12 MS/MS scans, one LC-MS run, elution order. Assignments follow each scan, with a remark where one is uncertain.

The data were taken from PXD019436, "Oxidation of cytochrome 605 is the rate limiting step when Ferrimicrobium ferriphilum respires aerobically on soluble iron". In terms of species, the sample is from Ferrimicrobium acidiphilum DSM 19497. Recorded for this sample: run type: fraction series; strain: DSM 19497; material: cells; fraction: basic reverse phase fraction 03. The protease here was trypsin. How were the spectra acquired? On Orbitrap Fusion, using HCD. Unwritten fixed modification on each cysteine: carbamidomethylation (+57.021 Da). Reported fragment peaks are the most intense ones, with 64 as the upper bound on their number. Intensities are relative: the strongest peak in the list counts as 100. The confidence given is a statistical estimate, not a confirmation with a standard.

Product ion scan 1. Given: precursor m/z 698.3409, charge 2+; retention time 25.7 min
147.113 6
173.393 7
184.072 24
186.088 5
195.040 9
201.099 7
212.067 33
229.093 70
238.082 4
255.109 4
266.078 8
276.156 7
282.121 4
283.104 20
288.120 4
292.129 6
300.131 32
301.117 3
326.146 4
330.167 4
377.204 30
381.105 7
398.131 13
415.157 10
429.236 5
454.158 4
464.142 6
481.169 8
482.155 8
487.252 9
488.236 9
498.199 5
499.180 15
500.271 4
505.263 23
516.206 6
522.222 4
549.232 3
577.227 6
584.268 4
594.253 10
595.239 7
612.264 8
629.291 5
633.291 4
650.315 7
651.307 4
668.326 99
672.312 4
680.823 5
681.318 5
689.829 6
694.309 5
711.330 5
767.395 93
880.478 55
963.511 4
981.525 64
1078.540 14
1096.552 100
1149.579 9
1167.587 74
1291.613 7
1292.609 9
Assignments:
147.113  y1 +K
276.156  y2 +E
377.204  y3 +T
505.263  y4 +Q
668.326  y5 +Y
767.395  y6 +V
880.478  y7 +L
981.525  y8 +T
1096.552  y9 +D
1167.587  y10 +A
229.093  b2 +NN
300.131  b3 +A
415.157  b4 +D
516.206  b5 +T
629.291  b6 +L
487.252  y4-H2O
488.236  y4-NH3
650.315  y5-H2O
963.511  y8-H2O
1078.540  y9-H2O
1149.579  y10-H2O
212.067  b2-NH3
282.121  b3-H2O
283.104  b3-NH3
398.131  b4-NH3
498.199  b5-H2O
499.180  b5-NH3
612.264  b6-NH3
711.330  b7-NH3
201.099  a2
689.829  p-NH3++
186.088  internal NA
288.120  internal ADT
292.129  internal YQ
301.117  internal NAD
330.167  internal DTL
429.236  internal DTLV
522.222  internal YQTE
Match: NNADTLVYQTEK
Conf.: confident
Could also be: none
Mass error: -0.4 ppm

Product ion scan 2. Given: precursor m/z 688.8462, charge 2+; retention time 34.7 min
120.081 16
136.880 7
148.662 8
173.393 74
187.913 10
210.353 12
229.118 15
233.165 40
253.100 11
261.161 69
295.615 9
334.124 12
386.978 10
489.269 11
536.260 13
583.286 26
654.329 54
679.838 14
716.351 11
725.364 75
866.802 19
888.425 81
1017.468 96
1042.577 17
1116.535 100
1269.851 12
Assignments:
583.286  y5
654.329  y6 +A
725.364  y7 +A
888.425  y8 +Y
1017.468  y9 +E
1116.535  y10 +V
261.161  b2 +LF
489.269  b4 +VE
233.165  a2
679.838  p-H2O++
229.118  internal VE
120.081  Imm-F
Match: LFVEYAASYSAR
Conf.: confident
Could also be: none
Mass error: +0.5 ppm

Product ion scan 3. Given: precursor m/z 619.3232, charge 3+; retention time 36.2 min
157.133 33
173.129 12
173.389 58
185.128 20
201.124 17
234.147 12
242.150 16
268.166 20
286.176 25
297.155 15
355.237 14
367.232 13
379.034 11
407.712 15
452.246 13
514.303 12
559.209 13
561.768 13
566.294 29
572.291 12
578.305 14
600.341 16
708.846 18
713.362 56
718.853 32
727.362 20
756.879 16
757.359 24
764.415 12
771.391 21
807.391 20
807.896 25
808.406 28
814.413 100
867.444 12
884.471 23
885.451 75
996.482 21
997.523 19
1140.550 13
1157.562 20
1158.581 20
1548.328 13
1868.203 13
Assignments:
234.147  y2 +SK
452.246  y4 +AF
566.294  y5 +N
713.362  y6 +F
814.413  y7 +T
407.712  y7++
885.451  y8 +A
1157.562  y11 +GSQ
185.128  b2 +AL
286.176  b3 +T
600.341  b6 +VQS
867.444  y8-H2O
996.482  y9-NH3
1140.550  y11-NH3
727.362  y14-H2O++
268.166  b3-H2O
367.232  b4-H2O
157.133  a2
173.129  internal TV-CO
201.124  internal TV
Match: ALTVQSVGSQATFNAFSK
Conf.: confident
Could also be: none
Mass error: +0.1 ppm

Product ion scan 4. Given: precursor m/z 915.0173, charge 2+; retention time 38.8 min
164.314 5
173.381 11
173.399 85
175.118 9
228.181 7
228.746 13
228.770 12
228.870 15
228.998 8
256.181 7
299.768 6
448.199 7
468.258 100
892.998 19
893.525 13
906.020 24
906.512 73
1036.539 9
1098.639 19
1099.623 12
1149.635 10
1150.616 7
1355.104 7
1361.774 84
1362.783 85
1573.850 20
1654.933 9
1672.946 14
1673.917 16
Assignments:
175.118  y1 +R
1036.539  y10
1149.635  y11 +I
1361.774  y13 +LV
1573.850  y15 +PD
1672.946  y16 +V
256.181  b2 +RV
468.258  b4 +PD
1098.639  b10
1654.933  b16
228.181  a2
906.020  p-H2O++
906.512  p-NH3++
1362.783  y13 iso1
Match: RVPDLVISFAPASVTTR
Conf.: probable
Could also be: none
Mass error: -0.3 ppm

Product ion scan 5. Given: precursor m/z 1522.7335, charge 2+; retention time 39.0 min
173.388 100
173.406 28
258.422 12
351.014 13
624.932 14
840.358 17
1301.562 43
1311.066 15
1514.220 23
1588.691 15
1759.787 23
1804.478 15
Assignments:
1301.562  y12
1588.691  y15 +TSV
1759.787  y17 +GN
1514.220  p-NH3++
Match: GLALNLNLQYANGNTSVTQEM(ox)DAYASAAK
Conf.: possible
Could also be: none

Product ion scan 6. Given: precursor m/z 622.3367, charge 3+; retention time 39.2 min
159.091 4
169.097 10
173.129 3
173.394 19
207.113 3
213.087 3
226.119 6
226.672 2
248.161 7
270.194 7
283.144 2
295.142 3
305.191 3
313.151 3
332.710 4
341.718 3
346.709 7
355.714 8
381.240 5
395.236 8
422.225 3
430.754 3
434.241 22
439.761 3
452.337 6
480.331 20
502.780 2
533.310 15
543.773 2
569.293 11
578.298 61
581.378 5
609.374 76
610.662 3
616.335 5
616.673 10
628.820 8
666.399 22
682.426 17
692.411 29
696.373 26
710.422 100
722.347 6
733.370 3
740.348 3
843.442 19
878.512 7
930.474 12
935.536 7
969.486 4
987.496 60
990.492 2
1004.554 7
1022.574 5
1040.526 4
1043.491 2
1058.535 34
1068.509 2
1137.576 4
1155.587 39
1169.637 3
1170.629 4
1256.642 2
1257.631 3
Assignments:
248.161  y2 +TK
434.241  y3 +W
533.310  y4 +V
696.373  y5 +Y
843.442  y6 +F
422.225  y6++
930.474  y7 +S
987.496  y8 +G
1058.535  y9 +A
1155.587  y10 +P
578.298  y10++
1256.642  y11 +T
628.820  y11++
270.194  b2 +RI
480.331  b4 +PI
609.374  b5 +E
305.191  b5++
710.422  b6 +T
355.714  b6++
878.512  b8 +PA
439.761  b8++
935.536  b9 +G
1022.574  b10 +S
1169.637  b11 +F
969.486  y8-H2O
1040.526  y9-H2O
1137.576  y10-H2O
569.293  y10-H2O++
692.411  b6-H2O
346.709  b6-H2O++
395.236  b7-H2O++
430.754  b8-H2O++
1004.554  b10-H2O
502.780  b10-H2O++
452.337  a4
581.378  a5
682.426  a6
616.335  p-H2O+++
169.097  internal PA
226.119  internal PAG
313.151  internal PAGS
159.091  Imm-W
616.673  p-H2O+++ iso1
Match: RIPIETPAGSFYVWTK
Conf.: confident
Could also be: none
Mass error: -0.0 ppm

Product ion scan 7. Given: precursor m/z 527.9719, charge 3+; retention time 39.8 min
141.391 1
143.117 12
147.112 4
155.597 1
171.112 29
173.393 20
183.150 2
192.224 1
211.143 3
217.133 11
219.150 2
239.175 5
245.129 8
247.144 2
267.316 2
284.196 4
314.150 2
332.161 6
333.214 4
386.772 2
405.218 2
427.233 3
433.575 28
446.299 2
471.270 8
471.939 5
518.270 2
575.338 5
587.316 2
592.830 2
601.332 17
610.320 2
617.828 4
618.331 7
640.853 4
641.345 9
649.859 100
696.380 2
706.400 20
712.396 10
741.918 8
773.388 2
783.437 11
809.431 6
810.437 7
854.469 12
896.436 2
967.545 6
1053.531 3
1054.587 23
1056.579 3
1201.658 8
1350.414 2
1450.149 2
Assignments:
147.112  y1 +K
333.214  y3 +SV
446.299  y4 +L
575.338  y5 +E
712.396  y6 +H
783.437  y7 +A
854.469  y8 +A
967.545  y9 +L
1054.587  y10 +S
1201.658  y11 +F
601.332  y11++
649.859  y12++ +P
433.575  y12+++
706.400  y13++ +L
471.270  y13+++
741.918  y14++ +A
171.112  b2 +VA
284.196  b3 +L
640.853  y12-H2O++
641.345  y12-NH3++
143.117  a2
183.150  internal LP-CO
211.143  internal LP
217.133  internal PF-CO
245.129  internal PF
314.150  internal PFS-H2O
332.161  internal PFS
587.316  internal PFSLAA
Match: VALPFSLAAHELSVK
Conf.: confident
Could also be: none
Mass error: +0.8 ppm

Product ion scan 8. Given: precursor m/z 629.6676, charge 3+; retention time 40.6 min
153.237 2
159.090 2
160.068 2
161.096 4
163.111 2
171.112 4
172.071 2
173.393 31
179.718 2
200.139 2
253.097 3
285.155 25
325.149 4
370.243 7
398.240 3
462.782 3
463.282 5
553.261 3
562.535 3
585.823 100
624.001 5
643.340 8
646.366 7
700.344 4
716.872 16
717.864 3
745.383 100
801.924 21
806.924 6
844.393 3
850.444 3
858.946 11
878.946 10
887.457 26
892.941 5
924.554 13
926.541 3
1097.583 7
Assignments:
646.366  y6
585.823  y11++
643.340  y12++ +D
716.872  y13++ +F
745.383  y14++ +G
801.924  y15++ +L
858.946  y16++ +N
887.457  y17++ +G
171.112  b2 +LG
285.155  b3 +N
398.240  b4 +L
878.946  y17-NH3++
370.243  a4
172.071  internal GN
Match: LGNLGFDPGRVDGIFGPR
Conf.: probable
Could also be: none
Mass error: +0.6 ppm

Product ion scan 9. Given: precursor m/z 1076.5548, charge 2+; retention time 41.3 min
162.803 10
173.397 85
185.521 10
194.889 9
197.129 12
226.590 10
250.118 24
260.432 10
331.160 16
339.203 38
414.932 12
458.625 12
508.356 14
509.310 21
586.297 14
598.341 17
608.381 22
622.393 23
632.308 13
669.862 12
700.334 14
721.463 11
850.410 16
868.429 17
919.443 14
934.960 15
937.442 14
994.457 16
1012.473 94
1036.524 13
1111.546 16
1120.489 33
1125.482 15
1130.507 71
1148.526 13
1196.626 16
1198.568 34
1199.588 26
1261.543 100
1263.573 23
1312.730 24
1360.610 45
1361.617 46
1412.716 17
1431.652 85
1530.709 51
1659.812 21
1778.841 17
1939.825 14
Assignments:
586.297  y6
700.334  y7 +N
1130.507  y11
1261.543  y12 +M
1360.610  y13 +V
1431.652  y14 +A
1530.709  y15 +V
934.960  y18++ +PLQ
622.393  b6
721.463  b7 +V
339.203  internal PLQ
509.310  internal PLQVA
608.381  internal PLQVAV
1361.617  y13 iso1
Match: LGLPLQVAVMGCNVNGPGEAR
Conf.: probable
Could also be: none
Mass error: +1.0 ppm

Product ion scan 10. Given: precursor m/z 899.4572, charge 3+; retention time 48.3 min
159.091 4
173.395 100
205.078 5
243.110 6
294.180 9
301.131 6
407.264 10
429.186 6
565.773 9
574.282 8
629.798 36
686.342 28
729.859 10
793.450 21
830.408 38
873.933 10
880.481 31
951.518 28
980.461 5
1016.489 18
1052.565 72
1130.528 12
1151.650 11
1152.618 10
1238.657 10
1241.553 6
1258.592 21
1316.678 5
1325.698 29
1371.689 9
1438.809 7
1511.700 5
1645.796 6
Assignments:
294.180  y2 +FK
407.264  y3 +I
793.450  y7
880.481  y8 +S
951.518  y9 +A
1052.565  y10 +T
1238.657  y12 +SV
1325.698  y13 +S
830.408  b9
1016.489  b10 +W
1130.528  b11 +N
1258.592  b12 +Q
1371.689  b13 +L
243.110  b2-H2O
1241.553  b12-NH3
301.131  internal WN
429.186  internal WNQ
159.091  Imm-W
Match: YPALDGGGVWNQLSSVTASGDTIIFK
Conf.: probable
Could also be: PYALDGGGVWNQLSSVTASGDTIIFK (unlikely)
Two adjacent residues could be the other way round.
Mass error: +0.2 ppm

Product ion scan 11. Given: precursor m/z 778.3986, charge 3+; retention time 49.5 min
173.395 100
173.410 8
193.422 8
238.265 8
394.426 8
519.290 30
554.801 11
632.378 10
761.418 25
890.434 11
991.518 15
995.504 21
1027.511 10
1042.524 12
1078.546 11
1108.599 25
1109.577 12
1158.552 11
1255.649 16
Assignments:
519.290  y5
632.378  y6 +L
761.418  y7 +E
991.518  y9 +TE
1078.546  y10 +S
995.504  b9
1108.599  b10 +L
554.801  b10++
1255.649  b11 +F
1027.511  b19-H2O++
Match: NVSMLHALELFSTEELGLSSR
Conf.: probable
Could also be: none
Mass error: +0.3 ppm

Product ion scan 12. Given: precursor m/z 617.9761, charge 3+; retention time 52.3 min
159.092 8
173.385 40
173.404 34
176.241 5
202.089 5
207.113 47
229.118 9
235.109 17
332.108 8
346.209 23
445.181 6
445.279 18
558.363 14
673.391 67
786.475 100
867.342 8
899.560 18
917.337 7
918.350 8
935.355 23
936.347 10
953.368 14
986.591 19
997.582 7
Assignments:
346.209  y3 +AQK
445.279  y4 +V
558.363  y5 +L
673.391  y6 +D
786.475  y7 +L
899.560  y8 +L
986.591  y9 +S
235.109  b2 +SF
953.368  b8
935.355  b8-H2O
936.347  b8-NH3
207.113  a2
229.118  internal LD
332.108  internal TDD
159.092  Imm-W
Match: SFTDDWNSLLDLVAQK
Conf.: confident
Could also be: none
Mass error: +0.8 ppm